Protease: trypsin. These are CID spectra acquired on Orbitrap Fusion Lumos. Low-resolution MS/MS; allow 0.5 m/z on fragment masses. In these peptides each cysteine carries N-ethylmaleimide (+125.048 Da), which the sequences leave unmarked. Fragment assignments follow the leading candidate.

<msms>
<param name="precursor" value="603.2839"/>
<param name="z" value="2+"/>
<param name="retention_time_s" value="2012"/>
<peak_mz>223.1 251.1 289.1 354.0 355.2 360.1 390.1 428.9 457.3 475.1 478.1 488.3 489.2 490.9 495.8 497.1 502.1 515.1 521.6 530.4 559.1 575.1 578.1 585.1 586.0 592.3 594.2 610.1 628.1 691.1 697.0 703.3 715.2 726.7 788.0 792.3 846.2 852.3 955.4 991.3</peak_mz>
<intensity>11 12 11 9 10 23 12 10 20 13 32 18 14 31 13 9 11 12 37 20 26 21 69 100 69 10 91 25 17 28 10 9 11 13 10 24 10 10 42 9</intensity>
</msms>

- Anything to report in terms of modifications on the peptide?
  Nope.

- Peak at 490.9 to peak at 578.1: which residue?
  It works out to 87.2, which fits serine (S) (residue mass 87.0).

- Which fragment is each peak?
  a2 (223.1) | b2 (251.1) | y2 (289.1) | y3 (360.1) | y8++ (478.1) | y4 (490.9) | b4-H2O (497.1) | b4 (515.1) | y5 (578.1) | precursor-H2O++ (594.2) | b5-H2O (610.1) | b5 (628.1) | y6 (691.1) | b6 (715.2) | y7 (792.3) | b7 (846.2) | y8 (955.4)

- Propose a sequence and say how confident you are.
  SYYTLSMANR (99%)

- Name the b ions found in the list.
  b2, b4, b5, b6 and b7.

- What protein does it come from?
  Serpin B12 (Serpinb12, Q9D7P9), residues 126 to 135.

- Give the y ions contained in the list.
  y2, y3, y4, y5, y6, y7 and y8.

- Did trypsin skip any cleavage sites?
  The peptide contains none.